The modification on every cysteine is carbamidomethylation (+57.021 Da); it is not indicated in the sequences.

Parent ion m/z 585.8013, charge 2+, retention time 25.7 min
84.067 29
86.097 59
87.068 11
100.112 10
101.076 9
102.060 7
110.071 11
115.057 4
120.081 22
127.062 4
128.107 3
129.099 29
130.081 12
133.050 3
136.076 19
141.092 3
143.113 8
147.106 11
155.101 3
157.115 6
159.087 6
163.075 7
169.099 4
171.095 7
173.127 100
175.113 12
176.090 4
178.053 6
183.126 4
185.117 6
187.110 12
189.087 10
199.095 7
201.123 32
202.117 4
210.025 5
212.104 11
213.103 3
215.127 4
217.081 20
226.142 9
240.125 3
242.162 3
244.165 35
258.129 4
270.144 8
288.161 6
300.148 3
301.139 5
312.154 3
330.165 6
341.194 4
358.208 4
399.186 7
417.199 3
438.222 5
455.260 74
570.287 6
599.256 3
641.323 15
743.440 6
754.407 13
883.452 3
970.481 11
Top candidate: SLSELADPNPK
How sure: 99%
Mods: none
Calculated mass: 1169.5928 Da
Error: -4.1 ppm
Explained intensity: 55%
Cleavages seen: 8 of 10
Source protein: PH and SEC7 domain-containing protein 1 (Psd, Q5DTT2)
Measured neutral mass: 1169.588 Da
Residues the ladder does not order: S1-L2, P10-K11
Ion assignments:
- 173.127: a2
- 455.260: y4
- 86.097: imm(L/I)
- 244.165: y2
- 201.123: b2
- 217.081: internal-SE
- 641.323: y6
- 754.407: y7
- 970.481: y9
- 212.104: internal-PN
- 189.087: internal-SE-28
- 270.144: b3-18
- 399.186: b4-18
- 330.165: internal-LSE
- 570.287: y5
- 358.208: y3
- 883.452: y8
- 417.199: b4
- 312.154: internal-LSE-18

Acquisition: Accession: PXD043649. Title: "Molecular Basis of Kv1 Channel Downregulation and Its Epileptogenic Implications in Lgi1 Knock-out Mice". Sampled organism(s): Mus musculus. Experimental condition: extract: anti-Kv1.2 immunoprecipitate (CHAPS-solubilised). Enzymatic digestion was performed using trypsin. Data were collected on Q Exactive.